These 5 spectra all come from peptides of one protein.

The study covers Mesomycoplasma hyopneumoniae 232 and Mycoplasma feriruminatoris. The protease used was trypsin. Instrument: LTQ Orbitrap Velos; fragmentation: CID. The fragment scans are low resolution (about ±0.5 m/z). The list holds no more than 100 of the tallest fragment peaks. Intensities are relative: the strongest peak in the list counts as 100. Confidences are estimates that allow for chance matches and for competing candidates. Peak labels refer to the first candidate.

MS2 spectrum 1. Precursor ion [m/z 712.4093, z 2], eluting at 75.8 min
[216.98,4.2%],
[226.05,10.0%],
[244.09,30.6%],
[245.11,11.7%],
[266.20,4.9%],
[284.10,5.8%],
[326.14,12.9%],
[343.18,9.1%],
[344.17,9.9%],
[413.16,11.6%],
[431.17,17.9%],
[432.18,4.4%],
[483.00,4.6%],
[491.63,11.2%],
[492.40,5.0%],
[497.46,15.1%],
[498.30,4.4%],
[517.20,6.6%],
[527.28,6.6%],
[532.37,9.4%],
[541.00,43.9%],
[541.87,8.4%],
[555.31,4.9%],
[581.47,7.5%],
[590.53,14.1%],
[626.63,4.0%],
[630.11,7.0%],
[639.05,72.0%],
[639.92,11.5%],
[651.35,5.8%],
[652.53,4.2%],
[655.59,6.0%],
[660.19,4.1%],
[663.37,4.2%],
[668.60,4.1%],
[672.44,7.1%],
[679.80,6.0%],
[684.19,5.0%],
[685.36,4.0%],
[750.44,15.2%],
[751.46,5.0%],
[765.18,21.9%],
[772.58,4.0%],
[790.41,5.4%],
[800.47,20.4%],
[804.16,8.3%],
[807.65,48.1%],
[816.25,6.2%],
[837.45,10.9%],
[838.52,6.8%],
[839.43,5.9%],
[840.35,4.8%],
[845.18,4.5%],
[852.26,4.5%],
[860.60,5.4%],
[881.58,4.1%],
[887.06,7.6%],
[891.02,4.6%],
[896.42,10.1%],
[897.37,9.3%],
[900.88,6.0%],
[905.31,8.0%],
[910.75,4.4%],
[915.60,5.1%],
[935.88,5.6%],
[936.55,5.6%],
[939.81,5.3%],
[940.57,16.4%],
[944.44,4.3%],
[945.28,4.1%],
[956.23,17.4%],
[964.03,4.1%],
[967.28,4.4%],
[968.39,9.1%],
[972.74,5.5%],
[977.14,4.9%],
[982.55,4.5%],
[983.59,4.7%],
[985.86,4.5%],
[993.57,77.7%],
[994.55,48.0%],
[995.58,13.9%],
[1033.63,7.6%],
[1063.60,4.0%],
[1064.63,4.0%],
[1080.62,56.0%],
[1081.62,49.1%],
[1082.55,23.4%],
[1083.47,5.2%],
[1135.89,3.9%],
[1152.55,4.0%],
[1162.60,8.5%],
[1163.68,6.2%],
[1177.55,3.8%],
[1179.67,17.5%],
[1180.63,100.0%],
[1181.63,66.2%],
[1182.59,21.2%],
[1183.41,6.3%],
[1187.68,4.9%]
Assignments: 244.09 -> y2 | 343.18 -> y3 | 555.31 -> y5 | 896.42 -> y8 | 993.57 -> y9 | 497.46 -> y9^2 | 1080.62 -> y10 | 541.00 -> y10^2 | 1179.67 -> y11 | 590.53 -> y11^2 | 639.05 -> y12^2 | 245.11 -> b2 | 344.17 -> b3 | 431.17 -> b4 | 982.55 -> b9 | 1180.63 -> b11 | 226.05 -> y2-H2O | 326.14 -> b3-H2O | 413.16 -> b4-H2O | 1162.60 -> b11-H2O or y11-NH3 | 432.18 -> b4 M+1 | 994.55 -> y9 M+1 | 1181.63 -> b11 M+1
First choice: FPVSPGHFLVVPK 99%

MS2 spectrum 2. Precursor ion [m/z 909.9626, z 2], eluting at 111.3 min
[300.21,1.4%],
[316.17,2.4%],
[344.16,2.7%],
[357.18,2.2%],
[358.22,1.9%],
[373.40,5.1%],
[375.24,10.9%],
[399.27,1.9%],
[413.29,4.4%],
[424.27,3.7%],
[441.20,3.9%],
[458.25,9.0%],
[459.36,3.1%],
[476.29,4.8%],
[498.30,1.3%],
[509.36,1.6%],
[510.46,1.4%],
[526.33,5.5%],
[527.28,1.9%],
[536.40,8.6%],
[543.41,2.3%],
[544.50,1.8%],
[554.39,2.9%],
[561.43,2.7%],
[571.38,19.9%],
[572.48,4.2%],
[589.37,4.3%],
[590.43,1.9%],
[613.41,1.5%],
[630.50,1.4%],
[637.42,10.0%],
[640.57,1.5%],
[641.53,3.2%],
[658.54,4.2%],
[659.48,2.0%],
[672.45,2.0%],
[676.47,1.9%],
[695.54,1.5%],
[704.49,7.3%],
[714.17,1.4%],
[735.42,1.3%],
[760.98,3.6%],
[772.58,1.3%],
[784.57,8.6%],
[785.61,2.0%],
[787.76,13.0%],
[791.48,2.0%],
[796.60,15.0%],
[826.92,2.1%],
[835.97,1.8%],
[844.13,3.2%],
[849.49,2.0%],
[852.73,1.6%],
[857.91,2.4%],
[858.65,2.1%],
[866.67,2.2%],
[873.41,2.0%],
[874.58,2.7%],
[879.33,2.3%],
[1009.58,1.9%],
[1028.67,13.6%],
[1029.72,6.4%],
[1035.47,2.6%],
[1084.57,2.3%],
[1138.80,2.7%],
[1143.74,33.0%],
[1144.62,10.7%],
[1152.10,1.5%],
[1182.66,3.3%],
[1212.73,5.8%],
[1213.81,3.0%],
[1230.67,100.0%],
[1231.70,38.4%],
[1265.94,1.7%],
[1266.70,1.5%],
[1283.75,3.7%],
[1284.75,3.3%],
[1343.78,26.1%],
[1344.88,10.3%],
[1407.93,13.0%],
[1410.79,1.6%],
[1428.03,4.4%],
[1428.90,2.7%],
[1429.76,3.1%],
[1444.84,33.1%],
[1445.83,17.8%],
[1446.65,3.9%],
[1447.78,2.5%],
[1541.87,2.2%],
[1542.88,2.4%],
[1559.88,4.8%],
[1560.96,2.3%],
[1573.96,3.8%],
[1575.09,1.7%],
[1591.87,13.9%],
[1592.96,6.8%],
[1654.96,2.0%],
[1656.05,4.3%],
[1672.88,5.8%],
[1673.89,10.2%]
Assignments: 373.40 -> y3 | 536.40 -> y4 | 637.42 -> y5 | 784.57 -> y6 | 1028.67 -> y8 | 1143.74 -> y9 | 1230.67 -> y10 | 1343.78 -> y11 | 1444.84 -> y12 | 1591.87 -> y13 | 796.60 -> y13^2 | 375.24 -> b3 | 476.29 -> b4 | 589.37 -> b5 | 676.47 -> b6 | 791.48 -> b7 | 1035.47 -> b9 | 1182.66 -> b10 | 1283.75 -> b11 | 1559.88 -> b13 | 1672.88 -> b14 | 1212.73 -> y10-H2O | 1573.96 -> y13-H2O | 787.76 -> y13-H2O^2 | 357.18 -> b3-H2O | 458.25 -> b4-H2O | 571.38 -> b5-H2O | 658.54 -> b6-H2O | 1429.76 -> b12-NH3 | 1541.87 -> b13-H2O | 1542.88 -> b13-NH3 | 1654.96 -> b14-H2O | 561.43 -> a5 | 590.43 -> b5 M+1 | 785.61 -> y6 M+1 | 1029.72 -> y8 M+1 | 1144.62 -> y9 M+1 | 1213.81 -> y10-H2O M+1 | 1231.70 -> y10 M+1 | 1284.75 -> b11 M+1 | 1344.88 -> y11 M+1 | 1445.83 -> y12 M+1 | 1560.96 -> b13 M+1 | 1575.09 -> y13-H2O M+1 | 1592.96 -> y13 M+1
First choice: NLFTISDEDFTYLIK 99%

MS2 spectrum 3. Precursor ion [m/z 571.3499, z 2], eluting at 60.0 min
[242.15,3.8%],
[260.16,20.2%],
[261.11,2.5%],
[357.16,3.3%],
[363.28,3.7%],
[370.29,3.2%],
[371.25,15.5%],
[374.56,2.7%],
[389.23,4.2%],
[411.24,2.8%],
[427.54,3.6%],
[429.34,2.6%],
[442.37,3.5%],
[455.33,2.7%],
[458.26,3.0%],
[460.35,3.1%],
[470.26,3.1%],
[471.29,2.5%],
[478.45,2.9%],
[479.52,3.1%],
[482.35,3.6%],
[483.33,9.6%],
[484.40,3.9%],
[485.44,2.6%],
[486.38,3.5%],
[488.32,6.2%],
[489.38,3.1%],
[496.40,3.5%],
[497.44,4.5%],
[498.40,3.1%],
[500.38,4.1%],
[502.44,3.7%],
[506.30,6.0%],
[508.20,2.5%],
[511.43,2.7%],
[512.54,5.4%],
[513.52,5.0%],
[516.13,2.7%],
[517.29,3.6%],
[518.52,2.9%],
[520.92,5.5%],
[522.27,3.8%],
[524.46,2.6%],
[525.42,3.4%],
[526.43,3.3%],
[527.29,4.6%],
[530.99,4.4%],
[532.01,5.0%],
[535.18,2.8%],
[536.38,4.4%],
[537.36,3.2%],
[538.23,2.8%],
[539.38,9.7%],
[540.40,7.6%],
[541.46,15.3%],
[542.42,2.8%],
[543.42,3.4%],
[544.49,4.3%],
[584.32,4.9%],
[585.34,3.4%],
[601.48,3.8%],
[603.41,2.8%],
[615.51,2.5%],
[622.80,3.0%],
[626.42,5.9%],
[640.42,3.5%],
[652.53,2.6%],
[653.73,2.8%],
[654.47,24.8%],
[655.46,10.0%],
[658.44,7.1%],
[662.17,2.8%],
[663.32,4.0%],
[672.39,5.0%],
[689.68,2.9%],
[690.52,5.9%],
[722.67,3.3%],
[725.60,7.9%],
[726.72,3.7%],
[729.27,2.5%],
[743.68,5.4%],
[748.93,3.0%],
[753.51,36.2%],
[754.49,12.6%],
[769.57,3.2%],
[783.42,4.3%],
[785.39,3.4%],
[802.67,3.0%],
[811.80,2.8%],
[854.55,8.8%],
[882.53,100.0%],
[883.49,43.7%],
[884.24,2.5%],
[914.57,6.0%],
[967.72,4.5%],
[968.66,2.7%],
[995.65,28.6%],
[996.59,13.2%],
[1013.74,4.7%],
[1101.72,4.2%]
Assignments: 260.16 -> y2 | 389.23 -> y3 | 488.32 -> y4 | 601.48 -> y5 | 672.39 -> y6 | 914.57 -> y8 | 357.16 -> b3 | 470.26 -> b4 | 541.46 -> b5 | 654.47 -> b6 | 753.51 -> b7 | 882.53 -> b8 | 995.65 -> b9 | 371.25 -> y3-H2O | 854.55 -> a8 | 542.42 -> b5 M+1 | 754.49 -> b7 M+1 | 883.49 -> b8 M+1 | 996.59 -> b9 M+1
First choice: ARELALVELK 99%

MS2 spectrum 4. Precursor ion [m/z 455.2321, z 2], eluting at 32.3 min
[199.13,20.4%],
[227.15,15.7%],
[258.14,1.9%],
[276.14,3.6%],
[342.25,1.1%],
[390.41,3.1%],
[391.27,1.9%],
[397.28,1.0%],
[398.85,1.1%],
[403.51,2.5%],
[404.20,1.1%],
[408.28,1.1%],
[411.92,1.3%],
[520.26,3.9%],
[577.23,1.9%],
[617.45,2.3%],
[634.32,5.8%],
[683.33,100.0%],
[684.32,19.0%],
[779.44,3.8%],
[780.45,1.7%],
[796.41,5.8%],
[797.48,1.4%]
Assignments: 276.14 -> y2 | 520.26 -> y4 | 683.33 -> y5 | 796.41 -> y6 | 227.15 -> b2 | 390.41 -> b3 | 634.32 -> b5 | 779.44 -> y6-NH3 | 199.13 -> a2 | 684.32 -> y5 M+1 | 780.45 -> y6-NH3 M+1 | 797.48 -> y6 M+1
First choice: IIYEDEK 99%

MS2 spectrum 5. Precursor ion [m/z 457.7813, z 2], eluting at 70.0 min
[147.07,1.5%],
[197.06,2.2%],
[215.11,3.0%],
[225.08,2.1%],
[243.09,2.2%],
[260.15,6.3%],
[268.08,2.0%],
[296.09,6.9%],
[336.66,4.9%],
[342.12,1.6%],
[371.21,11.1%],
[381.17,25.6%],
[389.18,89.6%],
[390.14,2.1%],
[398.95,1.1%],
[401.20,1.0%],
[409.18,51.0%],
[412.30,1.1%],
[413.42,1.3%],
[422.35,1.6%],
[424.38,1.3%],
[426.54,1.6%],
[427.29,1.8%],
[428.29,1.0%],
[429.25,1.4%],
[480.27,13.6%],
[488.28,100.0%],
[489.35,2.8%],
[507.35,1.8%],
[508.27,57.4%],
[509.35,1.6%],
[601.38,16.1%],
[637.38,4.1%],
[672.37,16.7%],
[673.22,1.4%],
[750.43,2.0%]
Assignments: 147.07 -> y1 | 260.15 -> y2 | 389.18 -> y3 | 488.28 -> y4 | 601.38 -> y5 | 672.37 -> y6 | 336.66 -> y6^2 | 371.21 -> y3-H2O | 225.08 -> b2-H2O | 296.09 -> b3-H2O | 409.18 -> b4-H2O | 508.27 -> b5-H2O | 637.38 -> b6-H2O | 750.43 -> b7-H2O | 215.11 -> a2 | 390.14 -> y3 M+1 | 489.35 -> y4 M+1 | 509.35 -> b5-H2O M+1 | 673.22 -> y6 M+1
First choice: ELALVELK 99%

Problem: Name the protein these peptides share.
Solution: HIT domain-containing protein (mhp365, Q600T9, Mesomycoplasma hyopneumoniae).

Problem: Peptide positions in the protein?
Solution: IIYEDEK (19-25), FPVSPGHFLVVPK (33-45), NLFTISDEDFTYLIK (50-64), ARELALVELK (66-75), ELALVELK (68-75).

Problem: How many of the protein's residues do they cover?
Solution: They cover 45 of 110 residues (41%).